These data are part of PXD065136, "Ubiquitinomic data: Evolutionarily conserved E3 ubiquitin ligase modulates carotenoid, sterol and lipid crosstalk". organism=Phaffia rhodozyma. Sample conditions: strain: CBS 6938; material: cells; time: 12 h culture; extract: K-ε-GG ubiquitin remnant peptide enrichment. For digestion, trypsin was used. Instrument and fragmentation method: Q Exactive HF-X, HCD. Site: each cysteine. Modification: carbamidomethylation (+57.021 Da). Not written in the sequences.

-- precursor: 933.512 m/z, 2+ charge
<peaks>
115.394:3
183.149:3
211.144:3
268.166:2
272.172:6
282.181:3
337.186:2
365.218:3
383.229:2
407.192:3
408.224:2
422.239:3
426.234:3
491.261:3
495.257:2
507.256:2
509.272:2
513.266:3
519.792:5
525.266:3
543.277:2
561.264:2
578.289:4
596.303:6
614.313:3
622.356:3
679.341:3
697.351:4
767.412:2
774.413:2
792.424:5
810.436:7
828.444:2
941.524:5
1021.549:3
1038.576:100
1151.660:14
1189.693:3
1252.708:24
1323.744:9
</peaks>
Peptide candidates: {"TSSGPLATLPPVQTMLPR": 0.90}
Molecular formula: C82H140N22O25S
Monoisotopic mass: 1865.0081 Da
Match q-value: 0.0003
Protein match: Ribosome biogenesis regulatory protein (A0A0F7SEJ5)
Protein positions: 74-91
Protein's organism: Phaffia rhodozyma
Fragment assignments: 272.172 [y2]; 941.524 [y8]; 1038.576 [y9]; 519.792 [y9++]; 1151.660 [y10]; 1252.708 [y11]; 1323.744 [y12]; 543.277 [b6]; 614.313 [b7]; 828.444 [b9]; 1021.549 [y9-NH3]; 525.266 [b6-H2O]; 596.303 [b7-H2O]; 697.351 [b8-H2O]; 810.436 [b9-H2O]; 183.149 [int(PL-CO)]; 211.144 [int(PL)]; 268.166 [int(GPL)]; 282.181 [int(PLA)]; 383.229 [int(PLAT)]; 422.239 [int(PPVQ)]; 426.234 [int(PVQT)]